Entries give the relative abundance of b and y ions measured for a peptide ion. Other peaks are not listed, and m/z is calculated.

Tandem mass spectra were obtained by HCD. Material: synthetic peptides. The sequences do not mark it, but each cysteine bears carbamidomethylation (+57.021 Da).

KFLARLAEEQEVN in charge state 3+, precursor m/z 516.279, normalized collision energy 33
133.061:100(y1) 232.129:8(y2) 276.171:3(b2) 389.255:2(b3) 400.761:3(b7++) 465.282:6(b8++) 529.803:12(b9++) 593.833:27(b10++) 616.393:1(b5) 658.354:28(b11++)
707.888:3(b12++) 800.514:2(b7) 929.557:3(b8) 1058.599:5(b9) 1186.658:1(b10)

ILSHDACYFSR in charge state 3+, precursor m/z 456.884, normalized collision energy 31
175.119:19(y1) 205.113:1(y3++) 227.175:10(b2) 262.151:29(y2) 283.650:3(b5++) 286.645:2(y4++) 366.660:2(y5++) 409.219:67(y3) 451.266:1(b4) 528.222:92(y8++)
566.293:6(b5) 571.738:81(y9++) 572.283:46(y4) 628.280:48(y10++) 637.330:11(b6) 732.313:28(y5) 797.361:12(b7) 803.350:51(y6) 918.377:100(y7) 960.424:1(b8)
1055.436:7(y8)

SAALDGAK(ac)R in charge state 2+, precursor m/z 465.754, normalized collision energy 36
159.076:83(b2) 175.119:55(y1) 230.114:59(b3) 345.224:65(y2) 416.262:5(y3) 473.283:90(y4) 588.310:100(y5) 701.394:38(y6) 772.431:40(y7)

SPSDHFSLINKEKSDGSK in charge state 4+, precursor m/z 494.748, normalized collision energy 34
147.113:49(y1) 185.092:33(b2) 234.145:12(y2) 262.609:9(b5++) 272.124:2(b3) 291.166:61(y3) 311.164:5(y6++) 336.143:23(b6++) 369.200:2(y10+++) 375.685:6(y7++)
379.659:3(b7++) 387.151:3(b4) 406.193:9(y4) 406.894:1(y11+++) 435.905:3(y12+++) 439.733:16(y8++) 484.928:9(y13+++) 493.225:43(y5) 496.754:38(y9++) 524.210:17(b5)
530.614:38(y14+++) 553.296:40(y10++) 568.957:14(y15+++) 581.616:3(b16+++) 597.967:100(y16+++) 609.838:32(y11++) 621.320:40(y6) 630.318:44(y17+++) 653.354:65(y12++) 671.278:10(b6)
726.888:28(y13++) 742.381:2(b13++) 750.363:35(y7) 758.310:3(b7) 795.418:8(y14++) 852.931:5(y15++) 871.394:3(b8) 878.458:12(y8) 896.447:7(y16++) 992.501:18(y9)
1105.585:3(y10) 1305.701:1(y12)

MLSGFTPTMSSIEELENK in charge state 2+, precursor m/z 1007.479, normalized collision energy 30
147.113:2(y1) 245.132:15(b2) 261.156:14(y2) 332.164:7(b3) 389.185:2(b4) 390.198:8(y3) 503.282:11(y4) 536.254:6(b5) 632.325:13(y5) 637.301:8(b6)
689.332:19(y12++) 739.856:6(y13++) 761.368:15(y6) 874.452:5(y7) 961.484:11(y8) 1048.516:20(y9) 1179.556:14(y10) 1280.604:9(y11) 1377.657:100(y12) 1478.704:25(y13)
1625.773:2(y14) 1769.826:5(y16)

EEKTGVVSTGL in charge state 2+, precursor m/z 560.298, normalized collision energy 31
132.102:39(y1) 189.123:100(y2) 259.092:6(b2) 290.171:46(y3) 372.200:3(b7++) 377.203:27(y4) 387.187:3(b3) 415.716:2(b8++) 466.240:1(b9++) 476.271:11(y5)
488.235:4(b4) 494.751:3(b10++) 545.257:2(b5) 644.325:14(b6) 733.409:2(y8) 743.393:22(b7) 830.425:11(b8) 861.504:11(y9) 931.473:7(b9) 988.495:8(b10)

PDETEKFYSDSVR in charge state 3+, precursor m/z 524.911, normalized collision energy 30
175.119:16(y1) 213.087:34(b2) 274.187:2(y2) 282.143:2(y5++) 342.130:22(b3) 350.661:2(b6++) 361.219:30(y3) 363.674:6(y6++) 424.195:16(b7++) 437.209:3(y7++)
443.177:10(b4) 476.246:21(y4) 501.256:15(y8++) 505.727:5(b8++) 563.278:92(y5) 565.777:6(y9++) 572.220:17(b5) 616.301:17(y10++) 680.823:34(y11++) 700.315:14(b6)
726.342:92(y6) 738.336:100(y12++) 873.410:52(y7) 1001.505:10(y8) 1130.548:3(y9)

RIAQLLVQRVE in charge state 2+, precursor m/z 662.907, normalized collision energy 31
148.060:27(y1) 247.129:11(y2) 403.230:5(y3) 469.288:8(b4) 539.846:100(b9++) 582.372:8(b5) 589.380:59(b10++) 630.357:8(y5) 695.456:24(b6) 743.441:8(y6)
794.525:27(b7) 856.525:8(y7) 922.583:14(b8) 984.584:5(y8) 1055.621:11(y9) 1168.705:16(y10)

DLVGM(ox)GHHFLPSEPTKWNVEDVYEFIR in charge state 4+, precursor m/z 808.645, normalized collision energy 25
175.119:3(y1) 229.118:59(b2) 328.187:12(b3) 435.271:6(y3) 505.729:28(b9++) 562.271:75(b10++) 564.314:9(y4) 599.305:3(y14+++) 703.681:50(y17+++) 718.835:16(b13++)
721.354:3(b19+++) 727.377:34(y5) 741.376:6(y18+++) 764.369:6(b20+++) 799.404:3(y12++) 802.711:9(b21+++) 826.446:12(y6) 835.734:6(b22+++) 836.085:6(y20+++) 863.383:3(b8)
898.454:38(y14++) 900.778:3(y22+++) 941.473:22(y7) 949.790:6(y23+++) 962.976:3(y15++) 968.797:62(y24+++) 1001.820:50(y25+++) 1006.492:12(y16++) 1010.451:3(b9) 1055.018:100(y17++)
1070.515:19(y8) 1111.560:9(y18++) 1123.535:31(b10) 1169.584:6(y9) 1203.563:6(b21++) 1253.624:3(y20++) 1283.627:6(y10) 1469.706:6(y11)

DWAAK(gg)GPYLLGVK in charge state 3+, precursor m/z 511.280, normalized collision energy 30
147.113:16(y1) 246.181:4(y2) 302.114:53(b2) 303.203:26(y3) 373.151:15(b3) 395.247:17(y7++) 416.287:26(y4) 423.758:3(y8++) 444.188:4(b4) 529.371:22(y5)
544.827:52(y9++) 580.345:26(y10++) 615.864:35(y11++) 692.434:18(y6) 743.347:2(b6) 789.487:29(y7) 846.508:100(y8) 1088.646:6(y9)

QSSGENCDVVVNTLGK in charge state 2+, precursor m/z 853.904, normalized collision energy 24
147.113:11(y1) 204.134:60(y2) 216.098:33(b2) 303.130:8(b3) 317.218:31(y3) 360.151:5(b4) 418.266:32(y4) 489.194:15(b5) 532.309:99(y5) 603.237:11(b6)
609.811:11(y11++) 631.377:100(y6) 674.332:3(y12++) 702.843:7(y13++) 730.446:90(y7) 746.359:25(y14++) 763.268:4(b7) 789.875:11(y15++) 829.514:31(y8) 878.294:6(b8)
944.541:45(y9) 977.363:11(b9) 1076.431:12(b10) 1104.572:49(y10) 1175.500:15(b11) 1218.615:48(y11) 1289.543:2(b12) 1347.657:8(y12) 1390.590:3(b13) 1404.679:19(y13)
1491.711:25(y14) 1503.674:3(b14) 1560.696:2(b15) 1578.743:5(y15)